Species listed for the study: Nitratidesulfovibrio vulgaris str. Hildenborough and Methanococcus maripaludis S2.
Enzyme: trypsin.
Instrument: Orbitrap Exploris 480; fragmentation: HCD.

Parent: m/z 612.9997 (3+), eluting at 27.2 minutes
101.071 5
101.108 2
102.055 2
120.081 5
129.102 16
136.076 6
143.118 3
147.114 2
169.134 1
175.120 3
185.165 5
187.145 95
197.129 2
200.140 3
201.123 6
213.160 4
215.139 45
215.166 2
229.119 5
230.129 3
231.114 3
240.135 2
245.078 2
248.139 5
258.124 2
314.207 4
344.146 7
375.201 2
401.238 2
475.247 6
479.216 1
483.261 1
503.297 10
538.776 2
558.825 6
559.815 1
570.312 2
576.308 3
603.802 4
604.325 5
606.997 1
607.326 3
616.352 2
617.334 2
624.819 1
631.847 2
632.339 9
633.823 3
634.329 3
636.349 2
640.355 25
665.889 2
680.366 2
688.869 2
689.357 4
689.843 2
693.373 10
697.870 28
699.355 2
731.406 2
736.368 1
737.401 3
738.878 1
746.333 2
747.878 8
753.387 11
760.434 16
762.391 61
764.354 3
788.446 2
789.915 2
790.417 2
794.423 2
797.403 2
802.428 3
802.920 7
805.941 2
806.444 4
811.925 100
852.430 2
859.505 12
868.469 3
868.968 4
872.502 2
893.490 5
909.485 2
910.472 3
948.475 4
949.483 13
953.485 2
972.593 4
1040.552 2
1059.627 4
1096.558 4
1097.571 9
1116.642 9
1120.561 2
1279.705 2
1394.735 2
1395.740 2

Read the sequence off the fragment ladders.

Charge 3+ and m/z 612.9997 put the neutral mass of the precursor at 1835.977 Da.

Stepping through the y ions from the C-terminus, beginning from water plus a proton (19.018):
y1 147.114: +128.096 = K
y ion 503.297: +356.183 = a gap that this step does not resolve
y ion 632.339: +129.042 = E
y ion 760.434: +128.095 = K
y ion 859.505: +99.071 = V
y ion 972.593: +113.088 = L/I
y ion 1059.627: +87.034 = S
y ion 1116.642: +57.015 = G
y ion 1279.705: +163.063 = Y
y ion 1394.735: +115.030 = D
Mass difference, last y ion to MH+: 442.25 = a gap that this step does not resolve

From the N-terminus, the b series, with one proton (1.007) as its origin:
b2 215.139: +214.132 = tentatively L/I + T, order unknown
b3 314.207: +99.068 = V

The complement of y 1394.735 lies 129.05 from b 314.207: E

What the steps support is [214.132]VEDYGSLVKE[356.183]K; they leave the rest open. Any L could be I.

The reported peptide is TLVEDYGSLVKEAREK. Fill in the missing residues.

TL weighs 214.132, for the gap of 214.132.
ARE weighs 356.181, for the gap of 356.183.
Calculated mass 1835.963 Da; observed 1835.977 Da.

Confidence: very high
Peak identities:
mz,ion
101.108,imm(K)
102.055,imm(E)
129.102,y(1)-H2O+
136.076,imm(Y)
147.114,y(1)+
185.165,internal LV-CO
187.145,a(2)+
197.129,b(2)-H2O+
201.123,internal SL
213.160,internal LV
215.139,b(2)+
229.119,internal VE
245.078,internal ED
314.207,b(3)+
344.146,internal VED
503.297,y(4)+
558.825,y(10)++
606.997,parent-H2O+++
607.326,parent-NH3+++
631.847,y(11)-NH3++
632.339,y(5)+
640.355,y(11)++
688.869,y(12)-H2O++
689.357,y(12)-NH3++
697.870,y(12)++
753.387,y(13)-H2O++
760.434,y(6)+
762.391,y(13)++
802.920,y(14)-H2O++
811.925,y(14)++
859.505,y(7)+
868.469,y(15)++
868.968,y(15)++ isotope
972.593,y(8)+
1059.627,y(9)+
1116.642,y(10)+
1279.705,y(11)+
1394.735,y(12)+
1395.740,y(12)+ isotope
Apparently also in the isolation window: KGFSIGGALGYR, charge 2, m/z 613.34; its peaks: y(1)+ 175.120, y(6)+ 636.349, y(7)+ 693.373, y(9)+ 893.490, y(10)+ 1040.552